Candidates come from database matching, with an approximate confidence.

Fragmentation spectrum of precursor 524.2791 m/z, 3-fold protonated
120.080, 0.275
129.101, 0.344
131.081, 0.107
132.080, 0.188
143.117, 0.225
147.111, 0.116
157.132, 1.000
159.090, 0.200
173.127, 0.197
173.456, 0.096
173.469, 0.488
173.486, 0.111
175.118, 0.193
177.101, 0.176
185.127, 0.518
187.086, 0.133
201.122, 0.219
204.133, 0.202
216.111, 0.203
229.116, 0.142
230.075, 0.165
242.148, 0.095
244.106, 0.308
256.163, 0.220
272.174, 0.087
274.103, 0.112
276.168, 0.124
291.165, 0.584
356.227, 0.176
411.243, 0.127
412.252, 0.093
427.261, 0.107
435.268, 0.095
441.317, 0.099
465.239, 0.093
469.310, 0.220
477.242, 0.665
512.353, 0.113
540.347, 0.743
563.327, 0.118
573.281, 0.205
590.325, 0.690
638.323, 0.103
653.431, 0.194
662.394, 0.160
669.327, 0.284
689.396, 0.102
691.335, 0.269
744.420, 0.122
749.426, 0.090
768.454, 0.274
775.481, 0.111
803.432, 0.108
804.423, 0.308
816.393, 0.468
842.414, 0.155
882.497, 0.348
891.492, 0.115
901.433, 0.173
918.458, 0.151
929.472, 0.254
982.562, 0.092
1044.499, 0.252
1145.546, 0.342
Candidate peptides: {"ALAAVTDLFEEHVR": "99%"}
Molecular formula: C70H111N19O22
Order not shown by the fragments: A1-L2, A4-V5, H12-V13
Assignments:
175.12: y(1)
411.24: y(3)
669.33: y(5)
816.39: y(6)
929.47: y(7)
465.24: y(7)^2+
1044.50: y(8)
1145.55: y(9)
573.28: y(9)^2+
185.13: b(2)
256.16: b(3)
157.13: a(2)
242.15: int. AAV
120.08: imm. F
Probable second peptide in the scan: KGGIIAIDNVLWSGK, 3+, precursor 524.30. Ions: y(1) 147.11, y(2) 204.13, y(3) 291.17, b(4) 356.23, b(5) 469.31, y(4) 477.24, b(6) 540.35, y(5) 590.33, b(7) 653.43, y(6) 689.40, b(8) 768.45, y(7) 803.43, b(9) 882.50, y(8) 918.46

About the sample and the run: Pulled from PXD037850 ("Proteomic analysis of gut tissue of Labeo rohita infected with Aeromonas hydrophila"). The specimen is from Labeo rohita. Sample conditions: material: intestine tissue; treatment: vehicle (PBS injection); time: 48 hours post infection. Protease for the digest: trypsin. The mass spectrometer used was Orbitrap Fusion, with HCD as the fragmentation method.